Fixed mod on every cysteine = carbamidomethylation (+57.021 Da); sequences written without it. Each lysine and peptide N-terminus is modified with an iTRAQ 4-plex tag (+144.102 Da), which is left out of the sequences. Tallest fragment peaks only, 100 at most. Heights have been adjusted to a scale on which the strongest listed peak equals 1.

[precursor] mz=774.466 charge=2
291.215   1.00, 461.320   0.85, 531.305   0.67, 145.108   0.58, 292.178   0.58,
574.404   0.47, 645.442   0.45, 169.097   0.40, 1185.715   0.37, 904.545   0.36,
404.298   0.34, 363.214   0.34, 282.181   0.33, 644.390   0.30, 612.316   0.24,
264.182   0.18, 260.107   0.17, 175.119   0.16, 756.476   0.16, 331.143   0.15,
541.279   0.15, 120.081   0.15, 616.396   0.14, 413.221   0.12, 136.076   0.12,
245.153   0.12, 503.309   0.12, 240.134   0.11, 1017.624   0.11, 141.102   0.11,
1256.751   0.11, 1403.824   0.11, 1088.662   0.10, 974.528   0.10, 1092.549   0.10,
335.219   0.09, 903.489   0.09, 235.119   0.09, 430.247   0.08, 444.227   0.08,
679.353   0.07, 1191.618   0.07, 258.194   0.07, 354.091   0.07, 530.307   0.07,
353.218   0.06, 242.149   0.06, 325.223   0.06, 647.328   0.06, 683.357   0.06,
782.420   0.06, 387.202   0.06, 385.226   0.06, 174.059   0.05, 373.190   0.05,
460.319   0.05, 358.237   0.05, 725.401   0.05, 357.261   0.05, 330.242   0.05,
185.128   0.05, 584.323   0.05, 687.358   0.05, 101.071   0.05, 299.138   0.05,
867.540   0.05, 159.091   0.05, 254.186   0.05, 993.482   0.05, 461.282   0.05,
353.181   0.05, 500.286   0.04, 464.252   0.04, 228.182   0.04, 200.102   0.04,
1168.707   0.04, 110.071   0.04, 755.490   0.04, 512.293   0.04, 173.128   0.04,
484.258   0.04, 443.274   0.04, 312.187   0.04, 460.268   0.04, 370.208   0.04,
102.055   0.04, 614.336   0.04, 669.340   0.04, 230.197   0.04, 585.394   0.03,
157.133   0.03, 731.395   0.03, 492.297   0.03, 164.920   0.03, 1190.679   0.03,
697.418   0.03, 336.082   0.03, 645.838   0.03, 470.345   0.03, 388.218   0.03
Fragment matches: y1 +K = 291.215; y2 +I = 404.298; y3 +G = 461.320; y4 +L = 574.404; y5 +A = 645.442; y7 +MQ = 904.545; y8 +I = 1017.624; y9 +A = 1088.662; y10 +P = 1185.715; y11 +A = 1256.751; b1 +F = 292.178; b2 +A = 363.214; b3 +P = 460.268; b4 +A = 531.305; b5 +I = 644.390; b7 +MQ = 903.489; b8 +A = 974.528; y6-NH3 = 756.476; a1 = 264.182; a2 = 335.219; a4 = 503.309; a5 = 616.396; int(AP-CO) = 141.102; int(AI-CO) = 157.133; int(AP) = 169.097; int(AI) = 185.128; int(QA) = 200.102; int(APA) = 240.134; int(ALG) = 242.149; int(MQ) = 260.107; int(PAI) = 282.181; int(MQA) = 331.143; int(APAI) = 353.218; int(QALG) = 370.208; int(IMQ) = 373.190; int(PAIM) = 413.221; int(AIMQ) = 444.227; int(PAIMQ) = 541.279; int(PAIMQA) = 612.316; imm Q = 101.071; imm F = 120.081; tag ion = 145.108
Possible peptides: {"FAPAIMQALGIK": "99%"}
Chemical formula: C67[13C]6H122N16[15N]2O16S | Calculated mass: 1546.9149 Da | Matched intensity: 76% | Backbone bonds with an ion: 10 of 11 | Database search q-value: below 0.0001 | From protein: Threonine synthase-like 1 (Thnsl1, Q8BH55) | Organism: Mus musculus | Observed mass: 1546.917 Da | Stretches of unproven order: M6-Q7

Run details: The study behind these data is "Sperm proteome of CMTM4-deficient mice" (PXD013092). Origin (species): Mus musculus. Experimental condition: material: sperm; itraq mix: Cmtm4 knockout and wild type. Digested with trypsin. Acquisition was done on Q Exactive.